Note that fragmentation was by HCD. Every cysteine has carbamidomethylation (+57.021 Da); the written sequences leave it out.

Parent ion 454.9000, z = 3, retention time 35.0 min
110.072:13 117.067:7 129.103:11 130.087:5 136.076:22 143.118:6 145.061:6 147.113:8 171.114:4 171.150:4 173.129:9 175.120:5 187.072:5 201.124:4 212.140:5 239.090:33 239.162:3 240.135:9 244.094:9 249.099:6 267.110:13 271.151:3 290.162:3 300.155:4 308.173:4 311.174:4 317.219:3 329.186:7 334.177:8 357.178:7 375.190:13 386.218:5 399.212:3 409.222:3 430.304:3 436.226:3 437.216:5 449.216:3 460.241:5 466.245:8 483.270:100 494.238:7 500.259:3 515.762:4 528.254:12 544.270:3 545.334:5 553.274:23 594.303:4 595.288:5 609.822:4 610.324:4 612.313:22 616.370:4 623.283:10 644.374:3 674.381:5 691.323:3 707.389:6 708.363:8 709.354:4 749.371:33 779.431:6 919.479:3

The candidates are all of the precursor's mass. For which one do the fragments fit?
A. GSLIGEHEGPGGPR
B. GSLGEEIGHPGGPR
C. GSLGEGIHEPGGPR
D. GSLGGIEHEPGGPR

Best fit: C
Number of matched b and y ions: 6 for A, 8 for B, 11 for C and 9 for D.

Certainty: 0.99
Assignments: 110.072 = H immonium, 117.067 = a(2), 143.118 = int LG-CO, 145.061 = b(2), 171.114 = int LG, 173.129 = int SL-CO, 175.120 = y(1), 187.072 = int GE, 201.124 = int SL, 240.135 = b(3)-H2O, 244.094 = int GEG, 249.099 = int HE-H2O, 267.110 = int HE, 300.155 = int LGE, 308.173 = int GIH, 357.178 = int LGEG, 375.190 = y(7)^2, 386.218 = y(4), 437.216 = int EGIH, 460.241 = y(9)^2, 466.245 = y(5)-NH3, 483.270 = y(5), 515.762 = y(10)-H2O^2, 544.270 = y(11)-H2O^2, 553.274 = y(11)^2, 594.303 = y(6)-H2O, 595.288 = y(6)-NH3, 609.822 = y(12)^2, 610.324 = y(12)^2 iso1, 612.313 = y(6), 749.371 = y(7), 919.479 = y(9)